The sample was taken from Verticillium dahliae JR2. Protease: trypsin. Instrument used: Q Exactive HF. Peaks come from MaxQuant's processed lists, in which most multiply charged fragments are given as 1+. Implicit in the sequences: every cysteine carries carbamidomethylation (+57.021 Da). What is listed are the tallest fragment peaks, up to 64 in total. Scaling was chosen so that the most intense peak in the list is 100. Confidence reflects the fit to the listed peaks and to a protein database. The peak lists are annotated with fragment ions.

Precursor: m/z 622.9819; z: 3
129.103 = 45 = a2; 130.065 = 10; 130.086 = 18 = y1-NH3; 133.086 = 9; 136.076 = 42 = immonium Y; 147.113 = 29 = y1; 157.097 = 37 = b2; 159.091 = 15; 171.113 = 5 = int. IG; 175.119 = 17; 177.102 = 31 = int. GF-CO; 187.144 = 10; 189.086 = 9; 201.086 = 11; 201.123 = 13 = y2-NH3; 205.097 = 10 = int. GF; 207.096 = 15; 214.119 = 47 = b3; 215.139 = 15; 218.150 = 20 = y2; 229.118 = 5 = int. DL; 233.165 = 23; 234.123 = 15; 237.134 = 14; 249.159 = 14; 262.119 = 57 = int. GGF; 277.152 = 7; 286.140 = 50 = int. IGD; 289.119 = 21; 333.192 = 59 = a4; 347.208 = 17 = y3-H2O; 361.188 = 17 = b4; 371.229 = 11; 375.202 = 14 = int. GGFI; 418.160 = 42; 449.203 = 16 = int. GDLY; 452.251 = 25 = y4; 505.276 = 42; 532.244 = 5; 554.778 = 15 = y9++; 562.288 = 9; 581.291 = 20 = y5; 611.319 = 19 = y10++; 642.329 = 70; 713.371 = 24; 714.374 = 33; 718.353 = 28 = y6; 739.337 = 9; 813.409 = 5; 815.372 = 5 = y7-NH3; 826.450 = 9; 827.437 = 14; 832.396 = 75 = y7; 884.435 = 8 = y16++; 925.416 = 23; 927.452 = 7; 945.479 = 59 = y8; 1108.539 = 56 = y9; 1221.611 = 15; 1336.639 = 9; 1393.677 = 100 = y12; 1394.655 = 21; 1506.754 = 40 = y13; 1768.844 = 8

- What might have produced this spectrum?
  VGGFIGDLYINHESFAK
Certainty: 99%
Other candidates: none

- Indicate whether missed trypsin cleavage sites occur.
  None.